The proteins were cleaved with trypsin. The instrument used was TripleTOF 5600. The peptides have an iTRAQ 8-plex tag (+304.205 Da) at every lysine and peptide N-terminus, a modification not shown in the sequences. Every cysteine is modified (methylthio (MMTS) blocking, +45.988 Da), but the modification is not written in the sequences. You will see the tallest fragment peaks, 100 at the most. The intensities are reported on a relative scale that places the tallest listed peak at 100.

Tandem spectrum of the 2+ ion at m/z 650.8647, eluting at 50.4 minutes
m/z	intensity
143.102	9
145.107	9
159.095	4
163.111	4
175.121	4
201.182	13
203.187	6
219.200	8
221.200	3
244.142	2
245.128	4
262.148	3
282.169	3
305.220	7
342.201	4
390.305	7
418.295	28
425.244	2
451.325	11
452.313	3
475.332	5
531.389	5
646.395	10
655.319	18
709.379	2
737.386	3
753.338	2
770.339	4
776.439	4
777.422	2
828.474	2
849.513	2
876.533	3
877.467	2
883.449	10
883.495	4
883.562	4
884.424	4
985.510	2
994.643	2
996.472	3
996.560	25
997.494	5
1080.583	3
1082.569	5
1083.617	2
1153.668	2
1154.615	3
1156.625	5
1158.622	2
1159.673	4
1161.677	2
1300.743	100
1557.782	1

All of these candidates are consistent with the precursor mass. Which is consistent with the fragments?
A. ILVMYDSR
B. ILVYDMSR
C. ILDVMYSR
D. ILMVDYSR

C
Totals of matched b and y ions: 6 for A, 6 for B, 9 for C and 7 for D.

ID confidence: near certain
Annotated peaks: y(1) (175.12) | y(2)-H2O (244.14) | y(2)-NH3 (245.13) | y(2) (262.15) | a(1) (390.31) | b(1) (418.30) | b(2) (531.39) | b(3) (646.40) | y(5) (655.32) | y(6)-NH3 (753.34) | y(6) (770.34) | b(5) (876.53) | y(7) (883.45)